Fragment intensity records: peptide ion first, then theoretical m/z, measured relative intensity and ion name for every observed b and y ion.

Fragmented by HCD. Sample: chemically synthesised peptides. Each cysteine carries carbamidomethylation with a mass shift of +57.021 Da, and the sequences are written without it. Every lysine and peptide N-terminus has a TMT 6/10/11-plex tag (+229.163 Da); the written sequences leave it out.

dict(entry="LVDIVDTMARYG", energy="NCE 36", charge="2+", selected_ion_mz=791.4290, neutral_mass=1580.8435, mass_to_charge=np.array([239.103, 343.254, 442.323, 557.350, 670.434, 672.381, 698.329, 884.529, 912.424, 985.577, 1025.508, 1140.535, 1239.604]), I=np.array([7, 77, 54, 93, 37, 22, 100, 47, 14, 13, 43, 22, 25]), ion=["y2+", "b1+", "b2+", "b3+", "b4+", "b10++", "y6+", "b6+", "y8+", "b7+", "y9+", "y10+", "y11+"])

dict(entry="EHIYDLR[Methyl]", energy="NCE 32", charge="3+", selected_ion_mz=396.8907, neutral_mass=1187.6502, mass_to_charge=np.array([189.135, 248.639, 302.219, 305.182, 359.213, 415.730, 417.246, 444.227, 496.272, 580.309, 609.356, 693.393]), I=np.array([15, 21, 47, 2, 49, 1, 30, 2, 100, 68, 5, 10]), ion=["y1+", "b2++", "y2+", "b3++", "b1+", "y6++", "y3+", "b5++", "b2+", "y4+", "b3+", "y5+"])

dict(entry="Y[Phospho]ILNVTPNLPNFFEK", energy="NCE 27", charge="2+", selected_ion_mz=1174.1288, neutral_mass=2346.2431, mass_to_charge=np.array([376.276, 473.200, 505.318, 586.284, 652.387, 699.368, 799.455, 813.411, 912.479, 913.498, 1010.551, 1013.527, 1123.635, 1224.623, 1237.678, 1334.731, 1337.707, 1435.778, 1534.847, 1648.890, 1761.974, 1971.982]), I=np.array([28, 16, 12, 16, 12, 29, 8, 25, 67, 16, 66, 56, 12, 8, 3, 100, 35, 51, 8, 10, 7, 6]), ion=["y1+", "b1+", "y2+", "b2+", "y3+", "b3+", "y4+", "b4+", "b5+", "y5+", "y6+", "b6+", "y7+", "b8+", "y8+", "y9+", "b9+", "y10+", "y11+", "y12+", "y13+", "b14+"])

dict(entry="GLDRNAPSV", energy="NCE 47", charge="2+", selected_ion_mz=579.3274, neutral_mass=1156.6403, mass_to_charge=np.array([118.086, 205.118, 287.192, 302.171, 336.206, 373.208, 393.227, 400.276, 428.746, 477.272, 515.303, 520.788, 643.352, 758.379, 785.447, 856.484, 871.463]), I=np.array([5, 48, 48, 88, 94, 8, 42, 55, 7, 4, 100, 6, 26, 2, 3, 1, 2]), ion=["y1+", "y2+", "b1+", "y3+", "b4++", "y4+", "b5++", "b2+", "b6++", "b7++", "b3+", "b8++", "y6+", "y7+", "b5+", "b6+", "y8+"])

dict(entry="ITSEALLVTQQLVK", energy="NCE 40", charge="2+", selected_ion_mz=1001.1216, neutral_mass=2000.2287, mass_to_charge=np.array([343.254, 376.276, 444.302, 475.344, 531.334, 588.428, 660.377, 716.487, 731.414, 844.498, 945.593, 957.582, 1044.661, 1056.650, 1157.745, 1270.830, 1285.756, 1341.867, 1413.815, 1470.909, 1526.899, 1557.941, 1625.968, 1658.989]), I=np.array([54, 96, 24, 41, 14, 30, 57, 17, 74, 100, 37, 72, 20, 39, 24, 8, 3, 7, 8, 4, 4, 3, 2, 5]), ion=["b1+", "y1+", "b2+", "y2+", "b3+", "y3+", "b4+", "y4+", "b5+", "b6+", "y6+", "b7+", "y7+", "b8+", "y8+", "y9+", "b10+", "y10+", "b11+", "y11+", "b12+", "y12+", "b13+", "y13+"])

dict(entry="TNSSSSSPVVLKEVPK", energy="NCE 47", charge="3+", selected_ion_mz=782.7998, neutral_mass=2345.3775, mass_to_charge=np.array([331.218, 376.276, 445.261, 473.328, 529.852, 532.293, 572.397, 586.394, 619.325, 635.929, 701.440, 706.357, 793.389, 823.480, 880.421, 888.001, 977.474, 1076.542, 1175.611, 1288.695]), I=np.array([25, 35, 17, 100, 2, 14, 10, 5, 13, 1, 4, 12, 14, 2, 24, 2, 2, 11, 6, 2]), ion=["b1+", "y1+", "b2+", "y2+", "y5++", "b3+", "y3+", "y6++", "b4+", "y7++", "y4+", "b5+", "b6+", "b12++", "b7+", "b13++", "b8+", "b9+", "b10+", "b11+"])

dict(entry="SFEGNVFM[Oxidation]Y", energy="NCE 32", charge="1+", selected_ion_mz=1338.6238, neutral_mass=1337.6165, mass_to_charge=np.array([317.202, 329.117, 464.271, 476.185, 593.313, 650.335, 764.378, 863.446, 1010.514]), I=np.array([17, 1, 12, 2, 33, 16, 100, 90, 49]), ion=["b1+", "y2+", "b2+", "y3+", "b3+", "b4+", "b5+", "b6+", "b7+"])

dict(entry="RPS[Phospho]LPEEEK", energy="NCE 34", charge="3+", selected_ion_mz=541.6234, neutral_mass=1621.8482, mass_to_charge=np.array([193.639, 242.166, 325.665, 376.276, 382.207, 386.271, 430.733, 483.324, 495.255, 505.318, 559.776, 619.299, 624.297, 634.361, 763.404, 860.456, 973.540]), I=np.array([11, 7, 29, 40, 4, 14, 51, 3, 16, 47, 7, 4, 4, 48, 22, 100, 13]), ion=["b1++", "b2++", "b3++", "y1+", "b4++", "b1+", "b5++", "b2+", "b6++", "y2+", "b7++", "y8++", "b8++", "y3+", "y4+", "y5+", "y6+"])

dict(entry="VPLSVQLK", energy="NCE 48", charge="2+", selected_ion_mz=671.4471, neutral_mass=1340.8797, mass_to_charge=np.array([329.239, 376.276, 426.291, 489.360, 539.375, 617.418, 626.407, 716.487, 725.476, 803.519, 853.534, 916.603, 1013.656]), I=np.array([100, 70, 9, 40, 7, 25, 14, 8, 4, 13, 3, 4, 9]), ion=["b1+", "y1+", "b2+", "y2+", "b3+", "y3+", "b4+", "y4+", "b5+", "y5+", "b6+", "y6+", "y7+"])

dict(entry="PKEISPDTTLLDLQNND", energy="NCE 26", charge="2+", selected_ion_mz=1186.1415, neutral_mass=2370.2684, mass_to_charge=np.array([248.088, 362.131, 490.189, 603.273, 684.481, 714.411, 718.300, 770.953, 813.523, 827.495, 831.384, 885.008, 926.608, 941.551, 944.468, 1005.580, 1013.640, 1045.516, 1062.601, 1146.564, 1225.719, 1326.767, 1358.643, 1427.815, 1445.675, 1540.899, 1653.983, 1769.010]), I=np.array([2, 13, 23, 14, 5, 11, 8, 30, 9, 28, 9, 100, 17, 35, 5, 53, 30, 2, 20, 5, 21, 6, 6, 7, 4, 10, 9, 6]), ion=["y2+", "y3+", "y4+", "y5+", "b2+", "b9++", "y6+", "b10++", "b3+", "b11++", "y7+", "b12++", "b4+", "b13++", "y8+", "b14++", "b5+", "y9+", "b15++", "y10+", "b7+", "b8+", "y12+", "b9+", "y13+", "b10+", "b11+", "b12+"])

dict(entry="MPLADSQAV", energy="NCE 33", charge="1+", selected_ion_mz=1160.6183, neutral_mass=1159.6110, mass_to_charge=np.array([361.211, 458.263, 571.348, 642.385, 757.412, 800.415, 844.444, 972.502, 1043.539]), I=np.array([100, 13, 33, 26, 70, 24, 18, 26, 17]), ion=["b1+", "b2+", "b3+", "b4+", "b5+", "y8+", "b6+", "b7+", "b8+"])